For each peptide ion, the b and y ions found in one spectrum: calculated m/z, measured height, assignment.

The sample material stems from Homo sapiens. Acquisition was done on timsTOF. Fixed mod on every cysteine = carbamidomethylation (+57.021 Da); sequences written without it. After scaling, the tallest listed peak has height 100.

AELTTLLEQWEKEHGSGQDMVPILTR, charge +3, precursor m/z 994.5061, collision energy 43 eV
201.087 10 b2
314.171 60 b3
415.219 51 b4
516.266 49 b5
599.388 46 y5
629.350 32 b6
698.456 24 y6
705.862 43 y13²⁺
742.435 35 b7
829.496 28 y7
834.430 100 y15²⁺
854.931 48 b14²⁺
944.523 16 y8
955.468 43 b17²⁺
991.991 49 y17²⁺
1072.582 31 y9
1077.011 20 b19²⁺
1120.542 43 y19²⁺
1177.084 34 y20²⁺
1192.065 24 b21²⁺
1233.626 39 y21²⁺
1273.657 15 y12
1284.150 65 y22²⁺

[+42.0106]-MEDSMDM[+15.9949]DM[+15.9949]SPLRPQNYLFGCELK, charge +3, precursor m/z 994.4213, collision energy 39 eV
418.128 63 b3
505.160 33 b4
572.279 100 y9²⁺
606.292 39 y5
636.200 62 b5
684.834 52 y11²⁺
751.227 51 b6
753.360 15 y6
762.885 49 y12²⁺
819.427 60 y13²⁺
866.444 76 y7
867.953 44 y14²⁺
911.469 44 y15²⁺
1058.410 40 b17²⁺
1116.018 29 y18²⁺
1173.532 40 y19²⁺
1239.052 54 y20²⁺
1282.568 7 y21²⁺
1368.662 53 y11
1404.603 34 y23²⁺

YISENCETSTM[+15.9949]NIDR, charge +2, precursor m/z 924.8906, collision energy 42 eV
493.229 46 b4
664.308 79 y5
852.388 44 y7
953.436 100 y8
1082.478 73 y9

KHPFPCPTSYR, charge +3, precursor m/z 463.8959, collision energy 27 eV
363.214 32 b3
510.282 84 b4
526.262 78 y4
623.315 100 y5
783.345 78 y6
880.398 47 y7
965.466 71 b8

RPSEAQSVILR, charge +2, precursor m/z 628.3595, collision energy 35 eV
541.273 100 b5
587.388 98 y5
756.363 70 b7
786.483 53 y7
855.432 28 b8
968.516 30 b9
1081.600 71 b10
1099.611 41 y10

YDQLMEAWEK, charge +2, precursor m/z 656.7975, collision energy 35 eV
407.156 47 b3
462.235 35 y3
520.240 40 b4
533.272 18 y4
662.314 49 y5
793.355 100 y6
851.360 22 b7
906.439 24 y7
1034.498 38 y8
1149.525 17 y9

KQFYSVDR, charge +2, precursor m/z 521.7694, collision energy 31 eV
290.146 13 y2
389.214 22 y3
476.246 18 y4
567.293 14 b4
639.310 34 y5
654.325 16 b5
786.378 100 y6
868.420 28 b7
914.437 25 y7

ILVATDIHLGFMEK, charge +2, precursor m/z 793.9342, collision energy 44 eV
227.175 39 b2
326.244 100 b3
397.281 40 b4
407.196 18 y3
611.286 57 y5
613.356 6 b6
724.370 75 y6
861.429 89 y7
974.513 20 y8
1033.604 13 b10
1089.540 36 y9
1180.672 13 b11
1190.587 30 y10
1261.625 36 y11
1360.693 67 y12
1473.777 12 y13

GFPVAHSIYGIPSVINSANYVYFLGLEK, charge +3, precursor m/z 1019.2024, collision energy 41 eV
446.261 66 y4
515.261 40 b10²⁺
559.345 17 y5
609.314 43 b6
696.346 44 b7
706.413 67 y6
957.504 53 y17²⁺
1142.599 36 b11
1180.630 100 y21²⁺
1316.688 42 y11

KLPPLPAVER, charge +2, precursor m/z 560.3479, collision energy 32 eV
304.162 18 y2
403.230 13 y3
474.267 18 y4
571.320 100 y5
684.404 28 y6
781.457 55 y7
878.509 22 y8
991.594 12 y9

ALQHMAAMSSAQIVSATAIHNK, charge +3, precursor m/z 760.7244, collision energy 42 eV
313.187 38 b3
398.215 59 y3
421.230 38 y8²⁺
427.704 57 b8²⁺
450.246 28 b4
470.764 41 y9²⁺
511.299 10 y4
550.255 40 b11²⁺
581.286 73 b5
582.336 89 y5
614.284 100 b12²⁺
626.854 43 y12²⁺
652.324 18 b6
670.826 47 b13²⁺
683.383 20 y6
723.361 70 b7
754.421 49 y7
799.395 44 b16²⁺
841.453 81 y8
850.443 80 y17²⁺
854.401 38 b8
940.521 64 y9
941.433 46 b9
1028.465 40 b10
1053.605 6 y10
1099.502 32 b11
1227.561 36 b12

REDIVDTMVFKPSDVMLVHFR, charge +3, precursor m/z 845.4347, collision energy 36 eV
401.178 49 b3
459.246 43 y3
600.813 48 y10²⁺
664.861 92 y11²⁺
728.357 60 b6
738.395 77 y12²⁺
787.929 88 y13²⁺
802.439 87 y6
817.398 65 b14²⁺
829.405 44 b7
901.508 26 y7
960.445 44 b8
1059.514 100 b9
1103.567 35 y9
1200.619 57 y10
1206.582 47 b10
1334.677 10 b11

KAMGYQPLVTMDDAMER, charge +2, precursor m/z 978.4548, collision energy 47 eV
331.180 75 b3
435.202 65 y3
506.239 54 y4
621.266 100 y5
679.323 69 b6
889.460 39 b8
968.381 55 y8
1089.576 89 b10
1277.586 38 y11
1450.671 8 b13